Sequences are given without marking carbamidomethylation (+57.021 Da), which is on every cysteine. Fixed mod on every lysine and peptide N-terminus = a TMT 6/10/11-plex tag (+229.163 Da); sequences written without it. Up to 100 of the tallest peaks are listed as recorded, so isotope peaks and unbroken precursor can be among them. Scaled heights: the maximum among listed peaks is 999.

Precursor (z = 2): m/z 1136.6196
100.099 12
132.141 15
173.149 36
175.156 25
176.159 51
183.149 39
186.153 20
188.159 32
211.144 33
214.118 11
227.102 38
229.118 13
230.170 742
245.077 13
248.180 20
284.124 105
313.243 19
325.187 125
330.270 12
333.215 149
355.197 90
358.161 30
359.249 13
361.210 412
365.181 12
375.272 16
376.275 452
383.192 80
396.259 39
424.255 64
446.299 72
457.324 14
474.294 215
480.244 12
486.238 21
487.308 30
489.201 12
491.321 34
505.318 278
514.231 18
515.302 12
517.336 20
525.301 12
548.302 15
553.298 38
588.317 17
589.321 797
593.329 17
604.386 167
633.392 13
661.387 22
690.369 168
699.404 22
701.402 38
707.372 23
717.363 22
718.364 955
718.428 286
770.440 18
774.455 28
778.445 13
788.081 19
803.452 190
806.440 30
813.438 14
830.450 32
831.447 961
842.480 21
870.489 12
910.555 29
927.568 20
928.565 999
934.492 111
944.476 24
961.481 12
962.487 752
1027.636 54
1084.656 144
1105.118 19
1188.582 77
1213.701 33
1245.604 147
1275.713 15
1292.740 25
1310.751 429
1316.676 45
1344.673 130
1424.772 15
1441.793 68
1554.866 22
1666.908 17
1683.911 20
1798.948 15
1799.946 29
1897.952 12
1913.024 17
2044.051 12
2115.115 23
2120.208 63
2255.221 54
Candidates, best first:
* MIDELMPEGVPINVEK [high]
Mods: only the fixed ones
Mass error: -0.6 ppm
Bond coverage: 14 of 15
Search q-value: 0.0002
Measured neutral mass: 2271.225 Da
Annotation: internal PI-28 = 183.149 | internal PI = 211.144 | internal NV = 214.118 | internal PE = 227.102 | internal ID = 229.118 | cleaved tag = 230.170 | internal DE = 245.077 | internal PEG = 284.124 | internal PIN = 325.187 | a1 = 333.215 | internal IDE = 358.161 | y1-17 = 359.249 | b1 = 361.210 | y1 = 376.275 | internal PEGV = 383.192 | internal VPIN = 424.255 | a2 = 446.299 | b2 = 474.294 | internal PEGVP = 480.244 | y2-18 = 487.308 | internal DELM = 489.201 | y2 = 505.318 | internal PINVE = 553.298 | b3 = 589.321 | internal PEGVPI = 593.329 | y3 = 604.386 | a4 = 690.369 | y4-17 = 701.402 | b4 = 718.364 | y4 = 718.428 | a5 = 803.452 | b5-18 = 813.438 | b5 = 831.447 | y6-18 = 910.555 | y6 = 928.565 | a6 = 934.492 | b6-18 = 944.476 | b6 = 962.487 | y7 = 1027.636 | y8 = 1084.656 | b8 = 1188.582 | y9 = 1213.701 | b9 = 1245.604 | y10-18 = 1292.740 | y10 = 1310.751 | a10 = 1316.676 | b10 = 1344.673 | y11-17 = 1424.772 | y11 = 1441.793 | y12 = 1554.866 | y13 = 1683.911 | y14 = 1798.948 | y14 M+1 = 1799.946

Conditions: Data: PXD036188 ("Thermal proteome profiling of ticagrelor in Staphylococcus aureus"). The sample derives from Staphylococcus aureus. Sample details: tmt mix: ticagrelor doses and temperatures (2D thermal proteome profiling). The protease used was trypsin. The mass spectrometer used for acquisition was Q Exactive.